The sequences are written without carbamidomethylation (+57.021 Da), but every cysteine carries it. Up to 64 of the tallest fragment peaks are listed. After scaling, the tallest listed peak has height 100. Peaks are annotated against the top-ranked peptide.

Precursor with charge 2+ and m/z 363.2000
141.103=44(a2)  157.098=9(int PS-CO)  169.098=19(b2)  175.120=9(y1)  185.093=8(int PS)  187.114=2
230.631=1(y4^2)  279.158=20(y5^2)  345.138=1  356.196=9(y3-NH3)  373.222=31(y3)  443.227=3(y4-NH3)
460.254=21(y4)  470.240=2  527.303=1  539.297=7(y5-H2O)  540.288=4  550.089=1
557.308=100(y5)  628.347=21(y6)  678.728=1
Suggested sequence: PAPSPTR
Conf.: 90%
Modified residues: none
Chemical formula: C31H52N10O10
Calculated monoisotopic mass: 724.3868 Da
Error: -1.8 ppm
Share of listed intensity explained: 96%
Bond coverage: 5 of 6
Observed mass: 724.385 Da

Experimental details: Sample: Homo sapiens. Tandem mass spectra were obtained by HCD.